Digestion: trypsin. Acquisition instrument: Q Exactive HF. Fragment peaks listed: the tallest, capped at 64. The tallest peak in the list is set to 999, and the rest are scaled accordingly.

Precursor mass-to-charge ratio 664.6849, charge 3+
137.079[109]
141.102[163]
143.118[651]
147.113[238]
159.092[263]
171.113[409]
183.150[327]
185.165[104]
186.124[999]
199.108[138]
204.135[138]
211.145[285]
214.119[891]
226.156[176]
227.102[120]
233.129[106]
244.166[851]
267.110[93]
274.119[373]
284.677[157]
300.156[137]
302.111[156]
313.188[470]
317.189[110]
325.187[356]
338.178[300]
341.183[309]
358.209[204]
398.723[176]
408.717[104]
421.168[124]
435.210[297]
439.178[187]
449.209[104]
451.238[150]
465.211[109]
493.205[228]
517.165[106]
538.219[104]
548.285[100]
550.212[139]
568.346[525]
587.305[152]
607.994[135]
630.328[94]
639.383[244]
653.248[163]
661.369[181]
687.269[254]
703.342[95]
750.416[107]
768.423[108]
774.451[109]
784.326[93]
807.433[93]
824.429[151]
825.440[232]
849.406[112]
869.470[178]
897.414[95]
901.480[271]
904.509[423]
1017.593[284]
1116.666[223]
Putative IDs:
1. VAPEEHPILLTEAPLNPK and an aluminium ion in place of three protons (+23.958 Da), position not fixed by the fragments (very likely, 90%)
Precursor neutral mass: 1991.033 Da
Assigned peaks:
  143.118 a2
  147.113 y1
  171.113 b2
  226.156 y2-H2O
  244.166 y2
  284.677 y5++
  325.187 internal PLN
  341.183 y3-NH3
  358.209 y3
  449.209 b8++
  517.165 internal PEE(+23.96)H
  550.212 b5
  568.346 y5
  639.383 y6
  687.269 b6
  750.416 y7-H2O
  768.423 y7
  784.326 b7
  869.470 y8
  897.414 b8